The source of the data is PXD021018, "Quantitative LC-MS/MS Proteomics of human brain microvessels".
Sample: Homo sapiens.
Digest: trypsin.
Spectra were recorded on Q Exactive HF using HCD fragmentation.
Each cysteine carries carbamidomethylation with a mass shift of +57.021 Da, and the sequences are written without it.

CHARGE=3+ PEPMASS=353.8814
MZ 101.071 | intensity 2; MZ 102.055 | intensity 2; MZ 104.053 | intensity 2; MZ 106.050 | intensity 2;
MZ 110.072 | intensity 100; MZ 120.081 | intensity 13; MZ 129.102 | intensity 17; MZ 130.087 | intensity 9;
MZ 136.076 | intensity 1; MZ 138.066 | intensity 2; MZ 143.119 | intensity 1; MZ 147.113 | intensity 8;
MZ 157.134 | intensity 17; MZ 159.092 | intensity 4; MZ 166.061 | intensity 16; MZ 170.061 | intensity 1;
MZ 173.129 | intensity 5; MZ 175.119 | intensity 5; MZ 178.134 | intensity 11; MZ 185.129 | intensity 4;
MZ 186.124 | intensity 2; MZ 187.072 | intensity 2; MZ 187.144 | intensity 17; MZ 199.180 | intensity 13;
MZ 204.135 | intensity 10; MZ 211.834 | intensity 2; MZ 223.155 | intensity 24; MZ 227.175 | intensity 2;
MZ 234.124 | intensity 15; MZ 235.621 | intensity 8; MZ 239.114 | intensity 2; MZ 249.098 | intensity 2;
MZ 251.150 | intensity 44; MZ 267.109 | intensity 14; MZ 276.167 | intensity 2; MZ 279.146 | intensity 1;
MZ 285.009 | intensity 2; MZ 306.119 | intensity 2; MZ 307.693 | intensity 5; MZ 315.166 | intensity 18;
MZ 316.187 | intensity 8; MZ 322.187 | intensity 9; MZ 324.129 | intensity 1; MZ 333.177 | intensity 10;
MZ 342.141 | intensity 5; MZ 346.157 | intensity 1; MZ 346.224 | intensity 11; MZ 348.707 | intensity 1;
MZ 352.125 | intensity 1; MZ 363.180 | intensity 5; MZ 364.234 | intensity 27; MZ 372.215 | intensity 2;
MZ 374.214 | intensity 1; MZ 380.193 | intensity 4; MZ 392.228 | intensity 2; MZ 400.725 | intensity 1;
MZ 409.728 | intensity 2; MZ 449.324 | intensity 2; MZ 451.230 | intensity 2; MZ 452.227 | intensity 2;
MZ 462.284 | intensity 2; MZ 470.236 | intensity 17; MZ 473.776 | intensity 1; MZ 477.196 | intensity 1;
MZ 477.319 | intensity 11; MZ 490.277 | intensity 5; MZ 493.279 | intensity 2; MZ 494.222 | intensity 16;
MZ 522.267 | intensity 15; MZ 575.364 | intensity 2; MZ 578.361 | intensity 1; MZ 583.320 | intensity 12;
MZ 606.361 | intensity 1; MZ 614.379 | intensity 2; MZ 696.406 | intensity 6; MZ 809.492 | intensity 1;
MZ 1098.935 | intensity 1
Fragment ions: 102.055 -> immonium E, 110.072 -> immonium H, 129.102 -> y1-H2O, 130.087 -> y1-NH3, 147.113 -> y1, 186.124 -> y2-H2O, 187.072 -> EG internal, 199.180 -> LL-CO internal, 204.135 -> y2, 223.155 -> a2, 227.175 -> LL internal, 235.621 -> y4^2, 239.114 -> HE-CO internal, 249.098 -> HE-H2O internal, 251.150 -> b2, 267.109 -> HE internal, 306.119 -> HEG-H2O internal, 315.166 -> y3-H2O, 316.187 -> y8^3, 324.129 -> HEG internal, 333.177 -> y3, 346.224 -> b3-H2O, 348.707 -> y6^2, 364.234 -> b3, 380.193 -> LHE internal, 449.324 -> a4, 452.227 -> y4-H2O, 470.236 -> y4, 473.776 -> y8^2, 477.319 -> b4, 493.279 -> LLHE internal, 583.320 -> y5, 696.406 -> y6, 809.492 -> y7
Candidate: LHLLLHEGK
P(correct): 0.99
PTMs: none
Calculated mass: 1058.6237 Da
Bond coverage: 8 of 8
Observed mass: 1058.622 Da
Order not fixed by the main ion series: none